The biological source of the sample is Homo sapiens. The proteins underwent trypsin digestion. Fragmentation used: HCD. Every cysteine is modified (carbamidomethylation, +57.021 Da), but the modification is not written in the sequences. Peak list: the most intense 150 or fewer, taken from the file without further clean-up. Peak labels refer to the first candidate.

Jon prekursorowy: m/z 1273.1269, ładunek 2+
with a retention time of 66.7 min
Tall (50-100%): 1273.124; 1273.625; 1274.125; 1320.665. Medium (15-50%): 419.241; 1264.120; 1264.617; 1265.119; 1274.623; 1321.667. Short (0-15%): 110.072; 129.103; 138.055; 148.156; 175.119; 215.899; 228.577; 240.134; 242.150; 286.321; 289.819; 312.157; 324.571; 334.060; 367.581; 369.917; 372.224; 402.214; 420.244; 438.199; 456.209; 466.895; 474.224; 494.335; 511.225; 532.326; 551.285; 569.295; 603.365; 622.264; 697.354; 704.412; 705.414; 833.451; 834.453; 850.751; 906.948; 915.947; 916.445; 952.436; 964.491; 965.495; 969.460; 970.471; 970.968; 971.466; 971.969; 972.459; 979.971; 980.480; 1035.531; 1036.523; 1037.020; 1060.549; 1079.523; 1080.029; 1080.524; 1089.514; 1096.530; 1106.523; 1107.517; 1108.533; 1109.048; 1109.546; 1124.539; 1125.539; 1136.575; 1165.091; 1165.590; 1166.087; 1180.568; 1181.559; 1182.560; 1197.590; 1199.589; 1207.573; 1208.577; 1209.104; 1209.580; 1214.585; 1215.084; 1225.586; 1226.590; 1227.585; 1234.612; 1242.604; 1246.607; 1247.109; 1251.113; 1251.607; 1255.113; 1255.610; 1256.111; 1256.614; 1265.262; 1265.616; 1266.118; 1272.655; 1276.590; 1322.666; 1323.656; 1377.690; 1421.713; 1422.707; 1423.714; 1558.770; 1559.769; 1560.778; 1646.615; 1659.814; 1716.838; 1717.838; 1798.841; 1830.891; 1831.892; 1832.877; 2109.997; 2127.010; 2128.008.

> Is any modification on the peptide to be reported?
No modifications to list.

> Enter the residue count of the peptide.
Residue count: 24.

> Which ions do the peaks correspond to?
[(110.072, "imm. H"), (175.119, "y1"), (242.150, "internal LQ"), (312.157, "b3-H2O"), (402.214, "y3-NH3"), (419.241, "y3"), (420.244, "y3 13C"), (456.209, "b5-H2O"), (474.224, "b5"), (532.326, "y4"), (569.295, "b6-H2O"), (603.365, "y5"), (697.354, "b7-H2O"), (704.412, "y6"), (705.414, "y6 13C"), (833.451, "y7"), (834.453, "y7 13C"), (906.948, "y17-H2O++"), (915.947, "y17++"), (916.445, "y17++ 13C"), (964.491, "y8"), (965.495, "y8 13C"), (969.460, "b10-H2O"), (970.471, "b10-H2O 13C"), (970.968, "y18-H2O++"), (971.466, "y18-H2O++ 13C"), (971.969, "y18-H2O++ 13C2"), (979.971, "y18++"), (980.480, "y18++ 13C"), (1035.531, "y9"), (1036.523, "y19++"), (1037.020, "y19++ 13C"), (1080.029, "y20++"), (1080.524, "y20++ 13C"), (1106.523, "b11-H2O"), (1107.517, "b11-H2O 13C"), (1108.533, "y21++"), (1124.539, "b11"), (1125.539, "b11 13C"), (1136.575, "y10"), (1165.091, "y22++"), (1165.590, "y22++ 13C"), (1166.087, "y22++ 13C2"), (1197.590, "a12"), (1199.589, "y23-H2O++"), (1207.573, "b12-H2O"), (1208.577, "b12-NH3"), (1209.580, "b12-NH3 13C"), (1225.586, "b12"), (1226.590, "b12 13C"), (1227.585, "b12 13C2"), (1264.120, "parent-H2O++"), (1264.617, "parent-H2O++ 13C"), (1265.119, "parent-H2O++ 13C2"), (1265.616, "parent-H2O++ 13C3"), (1273.124, "parent++"), (1273.625, "parent++ 13C"), (1274.125, "parent++ 13C2"), (1274.623, "parent++ 13C3"), (1320.665, "y12"), (1321.667, "y12 13C"), (1322.666, "y12 13C2"), (1421.713, "y13"), (1422.707, "y13 13C"), (1423.714, "y13 13C2"), (1558.770, "y14"), (1559.769, "y14 13C"), (1560.778, "y14 13C2"), (1659.814, "y15"), (1716.838, "y16"), (1717.838, "y16 13C"), (1830.891, "y17"), (1831.892, "y17 13C"), (2109.997, "b21-NH3"), (2127.010, "b21"), (2128.008, "b21 13C")]

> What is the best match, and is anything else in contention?
ESIGSLQNGTHTPSTAMETAIPFR (prob. 0.99)

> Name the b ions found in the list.
b5, b11, b12 and b21.

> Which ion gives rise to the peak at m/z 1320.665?
For m/z 1320.665, the assignment is y12: the last 12 residues (PSTAMETAIPFR), charge 1+.

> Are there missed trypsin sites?
No, none.

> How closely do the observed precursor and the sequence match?
The calculated m/z comes out at 1273.1212, for an error of +4.5 ppm.